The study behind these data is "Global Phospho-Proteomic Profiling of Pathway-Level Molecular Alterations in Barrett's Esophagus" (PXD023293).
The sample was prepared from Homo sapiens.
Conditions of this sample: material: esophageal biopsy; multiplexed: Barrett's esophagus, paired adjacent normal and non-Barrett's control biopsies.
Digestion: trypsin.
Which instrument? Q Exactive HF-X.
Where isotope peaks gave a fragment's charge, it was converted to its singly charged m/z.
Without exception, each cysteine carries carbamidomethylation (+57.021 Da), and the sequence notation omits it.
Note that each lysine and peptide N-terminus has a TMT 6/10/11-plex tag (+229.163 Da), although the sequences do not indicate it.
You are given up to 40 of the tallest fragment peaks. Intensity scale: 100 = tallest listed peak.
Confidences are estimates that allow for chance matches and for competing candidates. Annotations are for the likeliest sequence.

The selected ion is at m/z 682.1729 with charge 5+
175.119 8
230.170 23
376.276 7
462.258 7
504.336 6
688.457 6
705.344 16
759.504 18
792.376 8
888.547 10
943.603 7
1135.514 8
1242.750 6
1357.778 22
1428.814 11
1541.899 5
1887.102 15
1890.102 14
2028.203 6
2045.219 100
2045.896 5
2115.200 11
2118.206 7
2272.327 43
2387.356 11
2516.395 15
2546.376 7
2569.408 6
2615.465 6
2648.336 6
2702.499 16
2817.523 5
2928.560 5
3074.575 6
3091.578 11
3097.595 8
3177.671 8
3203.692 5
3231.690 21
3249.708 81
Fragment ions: 175.119 y_1 +R | 759.504 y_4 +INK | 888.547 y_5 +E | 2272.327 y_12 | 2387.356 y_13 +D | 2516.395 y_14 +E | 2615.465 y_15 +V | 2702.499 y_16 +S | 2817.523 y_17 +D | 462.258 b_2 +TM | 705.344 b_4 +QD | 792.376 b_5 +S | 1135.514 b_8 +VED | 2648.336 b_16 | 2928.560 y_18-NH3 | 230.170 whole tag
Leading candidate: TMQDSVEDFKTKYEEEINKR (prob. 0.99)
Elemental formula: C138[13C]16H248N32[15N]4O47S
Theoretical neutral mass: 3405.8261 Da
Precursor error: +0.6 ppm
Protein's organism: Homo sapiens
Neutral mass: 3405.828 Da
Residues whose order the peaks leave open: T1-M2, F9-E15, I17-K19